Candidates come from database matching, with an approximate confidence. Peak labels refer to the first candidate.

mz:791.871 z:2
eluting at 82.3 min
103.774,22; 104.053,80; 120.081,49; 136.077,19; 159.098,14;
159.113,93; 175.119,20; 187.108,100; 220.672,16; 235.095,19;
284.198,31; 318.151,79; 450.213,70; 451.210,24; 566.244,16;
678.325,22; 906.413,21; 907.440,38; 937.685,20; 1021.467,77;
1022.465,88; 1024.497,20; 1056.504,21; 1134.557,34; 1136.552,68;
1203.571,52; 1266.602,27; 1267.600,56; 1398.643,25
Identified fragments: 175.119 y1 +R | 450.213 y4 +SGM | 678.325 y6 +LD | 1021.467 y9 +DDL | 1134.557 y10 +I | 187.108 b2 +SV | 318.151 b3 +M | 159.113 a2 | 104.053 Imm-M | 1022.465 y9 13C
Likeliest peptide: SVMMIDDLLDSGMR (99%)
Calculated monoisotopic mass: 1581.7201 Da
Explained intensity: 54%
Bond coverage: 7 of 13
Protein match: Altered inheritance of mitochondria protein 18, mitochondrial (AIM18, P38884)
Protein positions: 184-197
Protein's organism: Saccharomyces cerevisiae

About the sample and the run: Origin (species): Saccharomyces cerevisiae. Sample conditions: material: mitochondria; genotype: wild type; method: Orbitrap Exploris 480, DDA positive mode. Digest: trypsin. For these spectra the fragmentation method was HCD.